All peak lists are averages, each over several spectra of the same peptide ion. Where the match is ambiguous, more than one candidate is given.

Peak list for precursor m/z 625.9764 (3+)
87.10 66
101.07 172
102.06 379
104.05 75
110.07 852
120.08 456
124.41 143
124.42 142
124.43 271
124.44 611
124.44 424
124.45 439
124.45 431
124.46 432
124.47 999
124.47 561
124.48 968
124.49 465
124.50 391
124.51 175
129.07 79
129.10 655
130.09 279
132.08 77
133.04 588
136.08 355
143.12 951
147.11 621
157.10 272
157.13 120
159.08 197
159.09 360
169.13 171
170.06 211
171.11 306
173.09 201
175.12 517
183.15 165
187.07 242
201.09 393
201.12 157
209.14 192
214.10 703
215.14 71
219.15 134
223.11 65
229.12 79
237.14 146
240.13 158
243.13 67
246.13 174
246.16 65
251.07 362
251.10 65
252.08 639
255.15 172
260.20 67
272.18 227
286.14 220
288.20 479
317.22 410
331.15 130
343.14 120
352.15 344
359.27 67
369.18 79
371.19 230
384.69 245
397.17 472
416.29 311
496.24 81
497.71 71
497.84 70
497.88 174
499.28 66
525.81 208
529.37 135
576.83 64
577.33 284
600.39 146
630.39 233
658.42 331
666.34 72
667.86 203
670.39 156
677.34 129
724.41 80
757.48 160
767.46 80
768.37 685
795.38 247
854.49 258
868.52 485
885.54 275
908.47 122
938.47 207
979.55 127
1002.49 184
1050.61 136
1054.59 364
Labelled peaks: 175.12 is y1, 246.16 is y2, 630.39 is y6, 767.46 is y7, 854.49 is y8, 1050.61 is y10, 525.81 is y10(2+), 171.11 is b2, 331.15 is b3, 667.86 is y14-98(2+), 724.41 is y15-98(2+), 143.12 is a2, 938.47 is precursor(2+), 110.07 is H immonium, 133.04 is C(cam) immonium
Best match: GIC(+57.02)LSAGS(+79.97)PVSHSALIAR
Assignment confidence: moderate, 65%
Runners-up: GIC(+57.02)LS(+79.97)AGSPVSHSALIAR (very low, 35%)
Source protein: PEP-dependent dihydroxyacetone kinase, phosphoryl donor subunit DhaM (dhaM, P37349); Residues: 419-436; Organism: Escherichia coli

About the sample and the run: The sample is from Escherichia coli. Fragmentation was done with HCD.